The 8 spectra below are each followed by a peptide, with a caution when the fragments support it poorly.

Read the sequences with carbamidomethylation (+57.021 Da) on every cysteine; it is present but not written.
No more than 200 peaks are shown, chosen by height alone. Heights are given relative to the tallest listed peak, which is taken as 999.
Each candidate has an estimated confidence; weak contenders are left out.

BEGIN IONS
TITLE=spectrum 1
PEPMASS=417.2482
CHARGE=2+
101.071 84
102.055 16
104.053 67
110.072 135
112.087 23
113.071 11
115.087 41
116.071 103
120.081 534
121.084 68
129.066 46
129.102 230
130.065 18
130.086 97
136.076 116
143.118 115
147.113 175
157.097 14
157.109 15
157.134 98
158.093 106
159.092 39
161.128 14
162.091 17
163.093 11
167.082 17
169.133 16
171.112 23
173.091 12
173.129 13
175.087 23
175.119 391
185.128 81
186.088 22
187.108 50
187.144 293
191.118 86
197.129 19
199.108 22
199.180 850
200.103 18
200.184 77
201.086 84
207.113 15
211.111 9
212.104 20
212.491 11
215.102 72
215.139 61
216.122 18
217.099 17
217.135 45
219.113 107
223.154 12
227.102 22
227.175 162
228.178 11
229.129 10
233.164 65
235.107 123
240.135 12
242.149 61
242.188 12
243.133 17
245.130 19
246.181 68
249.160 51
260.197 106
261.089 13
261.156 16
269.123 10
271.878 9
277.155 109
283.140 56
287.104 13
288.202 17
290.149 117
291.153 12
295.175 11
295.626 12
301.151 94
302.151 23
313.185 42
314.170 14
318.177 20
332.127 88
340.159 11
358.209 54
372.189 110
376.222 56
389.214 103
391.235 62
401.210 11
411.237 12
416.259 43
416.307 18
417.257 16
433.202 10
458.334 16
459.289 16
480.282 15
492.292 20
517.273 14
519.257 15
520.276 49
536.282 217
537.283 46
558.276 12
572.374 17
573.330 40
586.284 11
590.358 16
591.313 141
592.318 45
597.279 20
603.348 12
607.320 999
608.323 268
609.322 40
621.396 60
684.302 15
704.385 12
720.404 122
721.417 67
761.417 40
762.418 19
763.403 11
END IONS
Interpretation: LIAFAE[Methyl]R (90%)
Calculated monoisotopic mass: 832.4807 Da; Mass error: +1.4 ppm
Interpreted peaks: 607.320 is y5, 199.180 is a2, 120.081 is F immonium, 175.119 is y1, 608.323 is y5 isotope, 536.282 is y4, 227.175 is b2, 720.404 is y6, 290.149 is internal AFA, 372.189 is y3-NH3, 219.113 is internal AF, 158.093 is y1-NH3, 389.214 is y3, 157.134 is internal IA-CO, 301.151 is y2-NH3, 191.118 is internal AF-CO, 185.128 is internal IA, 200.184 is a2 isotope, 215.102 is internal AE[Methyl], 121.084 is F immonium isotope, 187.108 is internal AE[Methyl]-CO, 537.283 is y4 isotope, 609.322 is y5 2nd isotope, 302.151 is y2-NH3 isotope, 112.087 is R-NH3 immonium, 318.177 is y2, 519.257 is y4-NH3, 157.109 is y1-H2O, 291.153 is internal AFA isotope, 228.178 is b2 isotope

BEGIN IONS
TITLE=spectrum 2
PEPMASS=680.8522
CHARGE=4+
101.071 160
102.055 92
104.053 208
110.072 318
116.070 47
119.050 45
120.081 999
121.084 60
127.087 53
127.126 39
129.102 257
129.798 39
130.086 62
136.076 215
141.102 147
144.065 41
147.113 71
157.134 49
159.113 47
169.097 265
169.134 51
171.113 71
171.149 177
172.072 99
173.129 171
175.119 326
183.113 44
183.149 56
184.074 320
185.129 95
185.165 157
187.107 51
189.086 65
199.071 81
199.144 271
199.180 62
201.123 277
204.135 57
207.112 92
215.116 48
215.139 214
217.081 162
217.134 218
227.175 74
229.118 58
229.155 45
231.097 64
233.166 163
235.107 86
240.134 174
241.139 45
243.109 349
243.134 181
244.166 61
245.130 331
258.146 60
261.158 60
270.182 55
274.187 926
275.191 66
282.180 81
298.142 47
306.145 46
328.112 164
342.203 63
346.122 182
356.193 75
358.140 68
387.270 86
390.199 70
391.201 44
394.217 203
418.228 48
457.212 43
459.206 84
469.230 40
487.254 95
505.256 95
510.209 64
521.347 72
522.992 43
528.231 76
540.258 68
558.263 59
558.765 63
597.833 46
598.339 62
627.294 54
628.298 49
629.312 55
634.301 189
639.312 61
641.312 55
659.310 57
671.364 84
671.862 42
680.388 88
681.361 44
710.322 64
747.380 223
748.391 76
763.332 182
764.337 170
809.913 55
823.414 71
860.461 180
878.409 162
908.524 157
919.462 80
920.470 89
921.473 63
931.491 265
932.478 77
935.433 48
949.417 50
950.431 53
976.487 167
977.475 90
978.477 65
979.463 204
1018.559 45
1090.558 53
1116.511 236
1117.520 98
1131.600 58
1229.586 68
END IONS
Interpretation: DTELVSLVPFLEFIHTMNFPDVR selected as M+1 (99%)
Calculated monoisotopic mass: 2718.3727 Da
Interpreted peaks: 120.081 is F immonium, 274.187 is y2, 175.119 is y1, 110.072 is H immonium, 1116.511 is y9, 747.380 is y6, 104.053 is M immonium, 979.463 is y8, 346.122 is b3, 328.112 is b3-H2O, 217.081 is b2, 878.409 is y7, 1117.520 is y9 isotope, 487.254 is internal PFLE, 102.055 is E immonium, 459.206 is b4, 199.071 is b2-H2O, 390.199 is internal FLE, 540.258 is b5-H2O, 1229.586 is y10, 275.191 is y2 isotope, 189.086 is a2, 342.203 is internal ELV, 558.765 is y9++, 121.084 is F immonium isotope, 809.913 is y13++, 627.294 is b6-H2O, 628.298 is b6-H2O isotope, 469.230 is y4-NH3

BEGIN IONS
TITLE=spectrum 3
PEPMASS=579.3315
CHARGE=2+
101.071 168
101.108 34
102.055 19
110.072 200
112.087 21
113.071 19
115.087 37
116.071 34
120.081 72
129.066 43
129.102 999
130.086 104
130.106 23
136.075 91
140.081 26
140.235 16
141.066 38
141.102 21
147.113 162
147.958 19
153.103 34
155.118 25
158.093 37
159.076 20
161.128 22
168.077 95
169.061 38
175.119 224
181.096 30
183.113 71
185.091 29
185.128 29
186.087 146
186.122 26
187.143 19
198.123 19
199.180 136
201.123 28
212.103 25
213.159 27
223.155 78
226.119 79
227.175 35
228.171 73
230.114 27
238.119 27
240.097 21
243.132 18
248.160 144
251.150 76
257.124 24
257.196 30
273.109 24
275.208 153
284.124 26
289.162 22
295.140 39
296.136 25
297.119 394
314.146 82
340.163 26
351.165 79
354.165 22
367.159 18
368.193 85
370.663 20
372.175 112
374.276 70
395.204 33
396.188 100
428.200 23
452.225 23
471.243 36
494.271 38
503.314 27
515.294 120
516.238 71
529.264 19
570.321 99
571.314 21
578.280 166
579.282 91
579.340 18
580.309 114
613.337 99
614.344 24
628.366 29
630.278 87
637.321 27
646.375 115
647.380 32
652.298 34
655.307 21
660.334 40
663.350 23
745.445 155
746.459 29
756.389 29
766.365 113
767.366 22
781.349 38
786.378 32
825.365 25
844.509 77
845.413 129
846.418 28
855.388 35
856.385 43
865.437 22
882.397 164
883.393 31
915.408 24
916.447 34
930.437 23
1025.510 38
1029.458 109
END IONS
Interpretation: QGQVVE[Methyl]EVKK (80%); else QGQVVEE[Methyl]VKK (5%)
Interpreted peaks, taking the likeliest candidate: 129.102 is y1-H2O, 297.119 is b3-NH3, 101.071 is a1, 147.113 is y1, 745.445 is y6, 275.208 is y2, 186.087 is b2, 515.294 is y9++, 646.375 is y5, 766.365 is b7-H2O, 372.175 is internal VE[Methyl]E, 130.086 is y1-NH3, 396.188 is b4-NH3, 570.321 is precursor-H2O++, 168.077 is b2-H2O, 314.146 is b3, 844.509 is y7, 374.276 is y3, 494.271 is b5-H2O, 169.061 is b2-NH3, 158.093 is a2, 471.243 is internal VVE[Methyl]E, 101.108 is K immonium, 395.204 is b4-H2O, 647.380 is y5 isotope, 257.196 is y2-H2O, 628.366 is y5-H2O, 637.321 is b6-H2O, 503.314 is y4, 296.136 is b3-H2O, 130.106 is y1-H2O isotope, 865.437 is b8-H2O, 354.165 is internal VE[Methyl]E-H2O, 767.366 is b7-H2O isotope, 102.055 is E immonium

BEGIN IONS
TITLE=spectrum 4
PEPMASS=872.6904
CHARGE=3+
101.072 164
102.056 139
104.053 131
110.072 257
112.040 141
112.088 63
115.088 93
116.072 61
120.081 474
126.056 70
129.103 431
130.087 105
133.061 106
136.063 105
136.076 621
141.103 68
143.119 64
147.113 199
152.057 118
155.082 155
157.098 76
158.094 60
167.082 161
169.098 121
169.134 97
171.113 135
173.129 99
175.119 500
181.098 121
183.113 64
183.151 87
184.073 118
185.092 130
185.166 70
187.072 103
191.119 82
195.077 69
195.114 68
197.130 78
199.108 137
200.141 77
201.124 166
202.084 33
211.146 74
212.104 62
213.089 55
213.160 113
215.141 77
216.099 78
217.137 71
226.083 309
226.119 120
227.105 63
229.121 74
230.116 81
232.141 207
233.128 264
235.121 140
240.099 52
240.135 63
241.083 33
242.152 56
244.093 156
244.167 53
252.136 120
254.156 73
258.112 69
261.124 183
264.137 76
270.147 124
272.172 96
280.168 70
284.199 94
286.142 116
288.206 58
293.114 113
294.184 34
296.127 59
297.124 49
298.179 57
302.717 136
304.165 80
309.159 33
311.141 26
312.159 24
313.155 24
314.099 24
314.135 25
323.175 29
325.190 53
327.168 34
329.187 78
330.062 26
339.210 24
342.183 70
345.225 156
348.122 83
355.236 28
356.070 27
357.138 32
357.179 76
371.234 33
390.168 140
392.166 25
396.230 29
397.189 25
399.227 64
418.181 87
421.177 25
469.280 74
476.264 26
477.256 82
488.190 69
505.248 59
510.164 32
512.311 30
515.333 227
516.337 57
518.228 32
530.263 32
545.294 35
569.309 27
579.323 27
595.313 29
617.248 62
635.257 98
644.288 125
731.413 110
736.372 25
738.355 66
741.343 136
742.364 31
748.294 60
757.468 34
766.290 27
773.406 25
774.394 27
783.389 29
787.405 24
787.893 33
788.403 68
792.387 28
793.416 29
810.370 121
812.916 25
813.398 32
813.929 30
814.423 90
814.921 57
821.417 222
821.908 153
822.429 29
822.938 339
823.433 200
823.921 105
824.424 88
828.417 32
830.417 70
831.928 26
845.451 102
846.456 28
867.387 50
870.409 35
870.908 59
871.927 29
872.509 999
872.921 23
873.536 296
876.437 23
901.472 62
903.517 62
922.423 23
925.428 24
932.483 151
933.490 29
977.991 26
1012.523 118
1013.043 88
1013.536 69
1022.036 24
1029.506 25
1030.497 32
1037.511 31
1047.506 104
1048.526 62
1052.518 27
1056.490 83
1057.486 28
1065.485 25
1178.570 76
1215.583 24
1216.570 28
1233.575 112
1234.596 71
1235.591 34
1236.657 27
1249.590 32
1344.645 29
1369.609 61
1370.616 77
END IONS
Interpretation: T[Phospho]ESGMFMPYEQGEDSNSEGLLGR selected as M+2 (55%); else TES[Phospho]GMFMPYEQGEDSNSEGLLGR selected as M+2 (35%); else TESGMFMPY[Phospho]EQGEDSNSEGLLGR selected as M+2 (10%)
Interpreted peaks, taking the likeliest candidate: 136.076 is Y immonium, 175.119 is y1, 120.081 is F immonium, 515.333 is y5, 232.141 is y2, 101.072 is Q immonium, 345.225 is y3, 932.483 is y9, 390.168 is internal PYE, 102.056 is E immonium, 104.053 is M immonium, 1233.575 is y12, 731.413 is y7, 1047.506 is y10, 845.451 is y8, 635.257 is b6-H3PO4, 284.199 is internal GLL, 488.190 is b5-H3PO4, 112.088 is R-NH3 immonium, 158.094 is y1-NH3, 516.337 is y5 isotope, 213.089 is b2-H3PO4, 867.387 is y16-NH3++, 1030.497 is y10-NH3, 828.417 is y8-NH3, 518.228 is internal PYEQ, 357.138 is b4-H3PO4, 933.490 is y9 isotope, 846.456 is y8 isotope, 766.290 is b7-H3PO4, 1029.506 is y10-H2O, 392.166 is internal MPY

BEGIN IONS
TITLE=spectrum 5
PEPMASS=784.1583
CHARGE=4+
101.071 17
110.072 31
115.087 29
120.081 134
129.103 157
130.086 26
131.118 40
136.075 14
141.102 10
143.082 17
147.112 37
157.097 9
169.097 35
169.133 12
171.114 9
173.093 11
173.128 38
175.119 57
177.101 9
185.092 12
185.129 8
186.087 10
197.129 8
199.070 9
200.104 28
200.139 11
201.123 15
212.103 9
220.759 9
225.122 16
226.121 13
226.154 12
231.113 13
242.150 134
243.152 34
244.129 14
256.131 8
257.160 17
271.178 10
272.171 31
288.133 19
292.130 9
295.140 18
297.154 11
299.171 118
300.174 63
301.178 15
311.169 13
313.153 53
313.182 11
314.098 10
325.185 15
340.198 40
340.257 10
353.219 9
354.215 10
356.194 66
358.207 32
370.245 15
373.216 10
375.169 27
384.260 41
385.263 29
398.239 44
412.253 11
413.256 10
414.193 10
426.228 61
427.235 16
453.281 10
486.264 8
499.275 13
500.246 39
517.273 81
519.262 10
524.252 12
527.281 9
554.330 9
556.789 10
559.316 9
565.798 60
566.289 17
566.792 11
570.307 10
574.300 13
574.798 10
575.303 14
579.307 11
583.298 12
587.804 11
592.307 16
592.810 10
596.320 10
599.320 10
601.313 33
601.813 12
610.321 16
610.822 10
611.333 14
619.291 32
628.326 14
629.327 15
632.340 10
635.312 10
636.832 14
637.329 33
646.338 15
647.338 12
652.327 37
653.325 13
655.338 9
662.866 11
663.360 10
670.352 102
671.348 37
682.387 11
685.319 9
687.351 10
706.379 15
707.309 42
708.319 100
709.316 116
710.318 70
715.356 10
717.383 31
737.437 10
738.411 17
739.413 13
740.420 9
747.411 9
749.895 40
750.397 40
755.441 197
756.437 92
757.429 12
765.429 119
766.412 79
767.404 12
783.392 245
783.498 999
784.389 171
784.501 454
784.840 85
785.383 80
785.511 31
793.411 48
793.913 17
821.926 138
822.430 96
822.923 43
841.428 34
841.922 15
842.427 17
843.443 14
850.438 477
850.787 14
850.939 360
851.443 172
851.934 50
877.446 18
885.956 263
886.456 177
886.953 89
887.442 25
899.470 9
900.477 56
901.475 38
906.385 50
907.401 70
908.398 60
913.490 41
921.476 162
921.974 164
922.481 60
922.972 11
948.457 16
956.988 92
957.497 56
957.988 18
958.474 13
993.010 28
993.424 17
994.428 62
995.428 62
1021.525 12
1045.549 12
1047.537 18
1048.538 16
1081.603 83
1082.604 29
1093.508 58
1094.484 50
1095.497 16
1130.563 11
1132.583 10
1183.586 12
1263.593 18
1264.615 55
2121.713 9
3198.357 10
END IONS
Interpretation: KPATTSGLSGFTAAAAGGSSSSRPAPVTVPSASR selected as M+2 (90%)
Calculated monoisotopic mass: 3130.6007 Da
Interpreted peaks: 850.438 is y18++, 850.939 is y18++ isotope, 885.956 is y19++, 886.456 is y19++ isotope, 851.443 is y18++ 2nd isotope, 921.974 is y20++ isotope, 921.476 is y20++, 821.926 is y17++, 120.081 is F immonium, 822.430 is y17++ isotope, 956.988 is y21++, 886.953 is y19++ 2nd isotope, 1081.603 is y11, 517.273 is y5, 922.481 is y20++ 2nd isotope, 565.798 is b12-H2O++, 175.119 is y1, 900.477 is b10, 957.497 is y21++ isotope, 793.411 is y16++, 398.239 is b4, 913.490 is y9, 749.895 is y15++, 750.397 is y15++ isotope, 500.246 is y5-NH3, 173.128 is internal LS-CO, 901.475 is b10 isotope, 169.097 is internal PA, 841.428 is y18-H2O++, 601.313 is b13-H2O++, 637.329 is b14-NH3++, 717.383 is y7, 115.087 is internal AA-CO, 1082.604 is y11 isotope, 200.104 is internal AAG, 877.446 is y19-NH3++, 1047.537 is b11, 738.411 is b8-H2O, 793.913 is y16++ isotope, 566.289 is b12-NH3++, 143.082 is internal AA, 842.427 is y18-H2O++ 2nd isotope, 610.321 is b13++, 1048.538 is b11 isotope, 370.245 is a4, 841.922 is y18-H2O++ isotope, 201.123 is internal LS, 706.379 is y14++, 636.832 is b14-H2O++, 244.129 is internal TAA, 843.443 is b9, 739.413 is b8-H2O isotope, 169.133 is internal PV-CO, 185.092 is internal PS, 601.813 is b13-H2O++ isotope, 226.154 is b2, 1130.563 is b12-H2O, 566.792 is b12-NH3++ isotope, 662.866 is y13++, 173.093 is internal AT, 599.320 is y6-NH3, 141.102 is internal PA-CO, 186.087 is internal AGG, 610.822 is b13++ isotope, 157.097 is internal PS-CO, 740.420 is b8-H2O 2nd isotope, 292.130 is internal SGF, 171.114 is internal GL, 197.129 is internal PV, 256.131 is internal PSA

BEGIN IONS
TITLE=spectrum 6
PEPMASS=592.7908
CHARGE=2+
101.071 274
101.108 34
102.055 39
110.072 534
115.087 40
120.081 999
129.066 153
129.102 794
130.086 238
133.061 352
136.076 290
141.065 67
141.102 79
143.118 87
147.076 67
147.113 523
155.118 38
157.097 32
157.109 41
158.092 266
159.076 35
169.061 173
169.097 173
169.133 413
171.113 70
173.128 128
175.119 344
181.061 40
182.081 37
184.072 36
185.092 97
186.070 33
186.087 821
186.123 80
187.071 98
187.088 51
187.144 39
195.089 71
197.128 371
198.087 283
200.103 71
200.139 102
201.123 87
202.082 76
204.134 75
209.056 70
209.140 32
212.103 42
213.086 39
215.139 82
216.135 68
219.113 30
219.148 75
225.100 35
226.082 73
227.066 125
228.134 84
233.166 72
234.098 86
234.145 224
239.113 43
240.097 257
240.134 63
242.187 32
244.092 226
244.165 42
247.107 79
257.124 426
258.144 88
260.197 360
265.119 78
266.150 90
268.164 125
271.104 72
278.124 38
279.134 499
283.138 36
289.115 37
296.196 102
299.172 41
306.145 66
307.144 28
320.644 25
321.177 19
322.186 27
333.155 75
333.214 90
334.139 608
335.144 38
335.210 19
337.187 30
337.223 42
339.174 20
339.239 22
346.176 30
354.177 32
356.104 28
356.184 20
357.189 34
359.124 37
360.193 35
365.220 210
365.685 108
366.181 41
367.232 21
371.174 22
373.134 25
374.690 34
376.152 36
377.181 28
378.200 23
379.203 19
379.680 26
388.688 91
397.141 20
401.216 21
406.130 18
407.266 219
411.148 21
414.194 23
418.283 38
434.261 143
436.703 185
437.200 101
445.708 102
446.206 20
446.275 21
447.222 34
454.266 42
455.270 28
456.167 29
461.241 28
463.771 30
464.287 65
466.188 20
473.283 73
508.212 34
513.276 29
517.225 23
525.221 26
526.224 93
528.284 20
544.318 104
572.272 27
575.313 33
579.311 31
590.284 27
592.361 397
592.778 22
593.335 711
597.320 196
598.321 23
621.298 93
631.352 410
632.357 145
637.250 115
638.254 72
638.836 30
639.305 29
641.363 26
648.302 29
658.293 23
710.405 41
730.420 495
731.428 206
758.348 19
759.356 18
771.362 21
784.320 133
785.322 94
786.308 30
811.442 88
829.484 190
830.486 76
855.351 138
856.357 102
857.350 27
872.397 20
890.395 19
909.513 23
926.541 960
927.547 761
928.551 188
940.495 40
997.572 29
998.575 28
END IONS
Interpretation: DQETIYTVSK selected as M+1 (90%)
Calculated monoisotopic mass: 1182.5768 Da
Interpreted peaks: 129.102 is y1-H2O, 147.113 is y1, 136.076 is Y immonium, 101.071 is Q immonium, 130.086 is y1-NH3, 244.092 is b2, 234.145 is y2, 597.320 is y5, 434.261 is y4, 227.066 is b2-NH3, 333.214 is y3, 811.442 is y7, 226.082 is b2-H2O, 216.135 is y2-H2O, 710.405 is y6, 940.495 is y8, 102.055 is E immonium, 101.108 is K immonium, 579.311 is y5-H2O, 456.167 is b4-H2O, 356.104 is b3-NH3, 373.134 is b3, 598.321 is y5 isotope

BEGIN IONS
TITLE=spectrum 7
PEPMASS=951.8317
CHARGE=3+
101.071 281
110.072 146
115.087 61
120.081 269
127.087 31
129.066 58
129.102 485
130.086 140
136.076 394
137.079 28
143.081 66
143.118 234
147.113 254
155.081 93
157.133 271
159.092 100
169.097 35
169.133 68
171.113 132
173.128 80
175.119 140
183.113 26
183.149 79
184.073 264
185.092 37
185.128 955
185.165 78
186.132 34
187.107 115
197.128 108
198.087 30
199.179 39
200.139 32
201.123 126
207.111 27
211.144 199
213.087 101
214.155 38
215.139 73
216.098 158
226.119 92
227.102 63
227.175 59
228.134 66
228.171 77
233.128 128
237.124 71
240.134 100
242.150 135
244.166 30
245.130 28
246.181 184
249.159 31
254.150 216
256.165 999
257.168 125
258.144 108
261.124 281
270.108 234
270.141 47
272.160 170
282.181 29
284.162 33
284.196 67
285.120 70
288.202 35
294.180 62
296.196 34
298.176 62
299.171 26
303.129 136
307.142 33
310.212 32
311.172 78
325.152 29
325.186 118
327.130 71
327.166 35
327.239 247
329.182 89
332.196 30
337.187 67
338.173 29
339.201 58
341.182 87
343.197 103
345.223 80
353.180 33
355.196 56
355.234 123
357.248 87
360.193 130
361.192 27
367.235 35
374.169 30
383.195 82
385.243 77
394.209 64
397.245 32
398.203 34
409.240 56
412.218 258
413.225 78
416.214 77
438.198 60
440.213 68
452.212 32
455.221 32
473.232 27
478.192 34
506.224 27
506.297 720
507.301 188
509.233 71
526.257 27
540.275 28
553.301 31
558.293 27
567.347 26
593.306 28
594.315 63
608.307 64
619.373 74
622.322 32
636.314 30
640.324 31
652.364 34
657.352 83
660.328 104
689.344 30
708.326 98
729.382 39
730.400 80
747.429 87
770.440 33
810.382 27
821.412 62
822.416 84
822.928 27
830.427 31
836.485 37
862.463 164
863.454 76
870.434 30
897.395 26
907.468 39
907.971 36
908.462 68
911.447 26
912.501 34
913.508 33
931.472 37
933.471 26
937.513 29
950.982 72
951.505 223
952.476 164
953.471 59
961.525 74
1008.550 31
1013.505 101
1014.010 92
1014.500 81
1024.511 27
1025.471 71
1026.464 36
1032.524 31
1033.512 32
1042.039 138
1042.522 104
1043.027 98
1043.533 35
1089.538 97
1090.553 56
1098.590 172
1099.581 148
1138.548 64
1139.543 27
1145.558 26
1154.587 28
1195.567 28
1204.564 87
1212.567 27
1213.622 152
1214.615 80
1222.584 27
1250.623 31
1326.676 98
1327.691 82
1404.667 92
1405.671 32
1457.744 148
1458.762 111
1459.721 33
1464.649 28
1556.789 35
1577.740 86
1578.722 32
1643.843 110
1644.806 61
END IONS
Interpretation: LAAVSSQLGPDGLSVMIDHVDQLPYVK selected as M+1 (98%)
Calculated monoisotopic mass: 2851.4790 Da
Interpreted peaks: 256.165 is b3, 185.128 is b2, 506.297 is y4, 129.102 is y1-H2O, 136.076 is Y immonium, 101.071 is Q immonium, 157.133 is a2, 147.113 is y1, 327.239 is a4, 270.108 is internal GPD, 507.301 is y4 isotope, 246.181 is y2, 1098.590 is y9, 862.463 is y7, 1213.622 is y10, 1457.744 is y12, 110.072 is H immonium, 130.086 is y1-NH3, 1042.039 is y19++, 303.129 is internal SSQ, 242.150 is internal AAV, 360.193 is internal PYV, 257.168 is b3 isotope, 355.234 is b4, 1643.843 is y14, 258.144 is internal AVS, 1013.505 is y18++, 240.134 is internal AVS-H2O, 1014.010 is y18++ isotope, 329.182 is internal SQL, 747.429 is y6, 822.416 is y14++, 657.352 is b7, 730.400 is y6-NH3, 1214.615 is y10 isotope, 311.172 is internal SQL-H2O, 416.214 is internal SSQL, 228.171 is a3, 619.373 is y5, 961.525 is y8, 327.130 is internal GPDG, 285.120 is internal SSQ-H2O, 339.201 is internal QLP, 409.240 is y3, 729.382 is y12++, 907.468 is y16++, 907.971 is y16++ isotope, 1556.789 is y13, 186.132 is b2 isotope, 770.440 is b8, 1033.512 is y19-NH3++, 640.324 is b7-NH3, 137.079 is Y immonium isotope, 299.171 is internal QLG

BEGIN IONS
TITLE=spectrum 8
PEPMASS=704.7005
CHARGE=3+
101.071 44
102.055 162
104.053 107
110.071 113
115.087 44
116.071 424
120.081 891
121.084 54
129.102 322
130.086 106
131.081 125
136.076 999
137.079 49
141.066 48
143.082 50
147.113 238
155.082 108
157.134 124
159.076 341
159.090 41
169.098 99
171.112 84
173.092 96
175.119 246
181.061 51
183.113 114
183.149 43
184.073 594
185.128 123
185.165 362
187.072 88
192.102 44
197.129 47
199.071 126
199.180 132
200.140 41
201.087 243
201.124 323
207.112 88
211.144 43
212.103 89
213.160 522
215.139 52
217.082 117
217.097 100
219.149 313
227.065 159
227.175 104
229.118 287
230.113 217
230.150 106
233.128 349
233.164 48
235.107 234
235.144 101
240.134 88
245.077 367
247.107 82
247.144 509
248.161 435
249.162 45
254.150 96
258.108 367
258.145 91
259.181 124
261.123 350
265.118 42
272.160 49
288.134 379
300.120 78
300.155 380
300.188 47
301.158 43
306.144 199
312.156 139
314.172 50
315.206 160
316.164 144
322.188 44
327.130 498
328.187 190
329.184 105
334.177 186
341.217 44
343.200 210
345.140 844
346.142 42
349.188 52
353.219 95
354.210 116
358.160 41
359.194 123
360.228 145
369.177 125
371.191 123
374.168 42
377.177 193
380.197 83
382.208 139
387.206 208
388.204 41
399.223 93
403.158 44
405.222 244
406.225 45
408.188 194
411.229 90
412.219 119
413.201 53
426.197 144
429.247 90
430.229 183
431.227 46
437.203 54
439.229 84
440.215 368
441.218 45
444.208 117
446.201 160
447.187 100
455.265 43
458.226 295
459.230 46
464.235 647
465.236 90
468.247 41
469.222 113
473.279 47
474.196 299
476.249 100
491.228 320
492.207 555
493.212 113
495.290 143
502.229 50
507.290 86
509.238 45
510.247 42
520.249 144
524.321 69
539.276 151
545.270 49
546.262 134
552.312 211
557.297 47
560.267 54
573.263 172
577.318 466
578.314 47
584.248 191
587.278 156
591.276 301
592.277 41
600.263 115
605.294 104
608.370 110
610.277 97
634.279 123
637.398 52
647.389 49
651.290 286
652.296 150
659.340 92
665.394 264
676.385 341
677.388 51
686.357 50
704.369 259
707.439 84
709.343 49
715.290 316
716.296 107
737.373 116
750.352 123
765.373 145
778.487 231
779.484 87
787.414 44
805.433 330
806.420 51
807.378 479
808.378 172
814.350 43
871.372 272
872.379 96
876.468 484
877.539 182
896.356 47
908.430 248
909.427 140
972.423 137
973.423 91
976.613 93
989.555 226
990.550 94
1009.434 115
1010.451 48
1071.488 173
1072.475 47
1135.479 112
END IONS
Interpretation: LGPGGGILLVVYTGVMDM[Oxidation]FR selected as M+1 (95%)
Calculated monoisotopic mass: 2110.0955 Da
Interpreted peaks: 136.076 is Y immonium, 120.081 is F immonium, 807.378 is y7-CH4SO, 715.290 is y5, 651.290 is y5-CH4SO, 871.372 is y7, 665.394 is b8, 704.369 is precursor+++, 908.430 is y8-CH4SO, 175.119 is y1, 405.222 is y3-CH4SO, 778.487 is b9, 552.312 is b7, 584.248 is y4, 877.539 is b10, 1071.488 is y9-CH4SO, 808.378 is y7-CH4SO isotope, 652.296 is y5-CH4SO isotope, 520.249 is y4-CH4SO, 909.427 is y8-CH4SO isotope, 382.208 is b5, 972.423 is y8, 354.210 is a5, 469.222 is y3, 1135.479 is y9, 104.053 is M immonium, 716.296 is y5 isotope, 872.379 is y7 isotope, 976.613 is b11, 973.423 is y8 isotope, 779.484 is b9 isotope, 171.112 is b2, 439.229 is b6, 524.321 is a7, 121.084 is F immonium isotope, 637.398 is a8, 137.079 is Y immonium isotope, 647.389 is b8-H2O, 406.225 is y3-CH4SO isotope, 322.188 is y2, 814.350 is y6

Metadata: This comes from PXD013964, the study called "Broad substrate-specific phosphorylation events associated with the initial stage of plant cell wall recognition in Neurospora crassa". The sample comes from Neurospora crassa. Enzyme used for proteolysis: trypsin. The spectra were recorded on Q Exactive.